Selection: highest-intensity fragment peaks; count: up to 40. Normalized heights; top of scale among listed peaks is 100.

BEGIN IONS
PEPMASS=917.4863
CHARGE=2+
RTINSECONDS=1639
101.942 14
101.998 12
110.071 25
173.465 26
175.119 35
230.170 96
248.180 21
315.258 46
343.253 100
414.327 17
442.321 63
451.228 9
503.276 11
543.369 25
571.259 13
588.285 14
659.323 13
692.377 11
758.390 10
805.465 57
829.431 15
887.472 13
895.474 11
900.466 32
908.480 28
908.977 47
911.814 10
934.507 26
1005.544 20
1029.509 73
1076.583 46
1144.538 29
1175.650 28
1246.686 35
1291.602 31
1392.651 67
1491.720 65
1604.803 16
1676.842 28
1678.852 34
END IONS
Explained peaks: 175.119: y1, 451.228: y3, 588.285: y4, 659.323: y5, 758.390: y6, 829.431: y7, 900.466: y8, 1029.509: y9, 1144.538: y10, 1291.602: y11, 1392.651: y12, 1491.720: y13, 343.253: b1, 442.321: b2, 543.369: b3, 805.465: b5, 934.507: b6, 1005.544: b7, 1076.583: b8, 1175.650: b9, 1246.686: b10, 692.377: b11²⁺, 571.259: y4-NH3, 315.258: a1, 414.327: a2, 908.480: precursor-H2O²⁺, 908.977: precursor-NH3²⁺, 110.071: immonium H, 230.170: intact tag
First choice: (+229.16)-LVTFDEAAVAHFER
How sure: secure
Lower-ranked matches: n/a
PTMs: a TMT 6/10/11-plex tag on the N-terminus | Formula: C81[13C]4H129N20[15N]O24 | Calculated mass: 1832.9624 Da | Matched intensity: 85% | From protein: Isocitrate lyase (CTHT_0010800, G0S0P9) | Protein's organism: Chaetomium thermophilum | Precursor neutral mass: 1832.958 Da

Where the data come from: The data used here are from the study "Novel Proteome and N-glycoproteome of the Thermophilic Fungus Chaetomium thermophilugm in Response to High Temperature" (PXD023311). Source species: Thermochaetoides thermophila. Sample conditions: strain: CGMCC 3.17990; material: mycelium; medium: CCM medium; time: 3 days growth; temperature: 30, 50 and 55 °C mixed in one TMT set; fraction: 16. Cleavage enzyme: trypsin. Fragment spectra were generated by HCD and measured on Q Exactive Plus.